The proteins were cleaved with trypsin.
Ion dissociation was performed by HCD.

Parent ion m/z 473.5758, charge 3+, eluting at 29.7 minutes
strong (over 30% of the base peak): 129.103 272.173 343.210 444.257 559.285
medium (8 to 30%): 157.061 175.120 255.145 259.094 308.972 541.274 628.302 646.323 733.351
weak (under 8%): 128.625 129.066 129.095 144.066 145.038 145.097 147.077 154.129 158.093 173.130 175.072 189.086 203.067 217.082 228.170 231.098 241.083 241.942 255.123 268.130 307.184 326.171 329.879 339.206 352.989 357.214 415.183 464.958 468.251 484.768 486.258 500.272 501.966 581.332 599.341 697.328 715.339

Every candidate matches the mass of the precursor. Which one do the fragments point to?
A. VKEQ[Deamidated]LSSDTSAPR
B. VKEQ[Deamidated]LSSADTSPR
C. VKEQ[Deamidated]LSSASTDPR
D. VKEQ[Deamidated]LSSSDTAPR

D, peptide VKEQ[Deamidated]LSSSDTAPR. Number of matched b and y ions: 9 for A, 8 for B, 8 for C and 11 for D.

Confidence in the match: 0.98
Assignments: y1 = 175.120; y2 = 272.173; y3 = 343.210; y4 = 444.257; y5 = 559.285; y6 = 646.323; y7 = 733.351; b2 = 228.170; b3 = 357.214; b4 = 486.258; b5 = 599.341; y1-NH3 = 158.093; y2-NH3 = 255.145; y5-H2O = 541.274; y6-H2O = 628.302; y7-H2O = 715.339; b3-H2O = 339.206; b4-H2O = 468.251; b5-H2O = 581.332; internal-SS-CO = 147.077; internal-SS-H2O = 157.061; internal-SS = 175.072; internal-DT-CO = 189.086; internal-SD = 203.067; internal-DT = 217.082; internal-EQ[Deamidated]-CO = 231.098; internal-EQ[Deamidated]-H2O = 241.083; internal-EQ[Deamidated] = 259.094; internal-KEQ[Deamidated]L = 500.272